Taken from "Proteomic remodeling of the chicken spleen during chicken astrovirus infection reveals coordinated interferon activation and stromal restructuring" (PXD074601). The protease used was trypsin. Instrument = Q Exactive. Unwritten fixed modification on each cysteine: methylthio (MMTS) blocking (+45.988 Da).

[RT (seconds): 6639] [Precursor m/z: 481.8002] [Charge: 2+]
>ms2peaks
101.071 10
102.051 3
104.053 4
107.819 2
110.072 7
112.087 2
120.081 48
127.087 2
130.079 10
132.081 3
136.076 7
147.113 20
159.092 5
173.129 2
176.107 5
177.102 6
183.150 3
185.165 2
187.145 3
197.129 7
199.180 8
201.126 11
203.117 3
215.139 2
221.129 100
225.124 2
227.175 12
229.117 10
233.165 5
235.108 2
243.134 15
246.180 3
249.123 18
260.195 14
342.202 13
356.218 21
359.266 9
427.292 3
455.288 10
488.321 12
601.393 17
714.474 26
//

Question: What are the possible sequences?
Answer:
  TFIIEVIK (confidence 0.98)

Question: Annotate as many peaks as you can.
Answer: a(2) (221.129); immonium F (120.081); y(6) (714.474); internal-IIE (356.218); y(1) (147.113); b(2) (249.123); y(5) (601.393); internal-IE (243.134); y(2) (260.195); internal-IEV (342.202); internal-II (227.175); internal-EV (229.117); internal-IIEV (455.288); y(3) (359.266); internal-II-CO (199.180); internal-IE-CO (215.139); internal-IE-H2O (225.124)

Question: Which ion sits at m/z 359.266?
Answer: m/z 359.266 represents y(3), namely the last 3 residues (VIK), charge 1+.

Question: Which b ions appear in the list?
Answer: b2.

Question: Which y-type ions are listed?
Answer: y1, y2, y3, y5 and y6.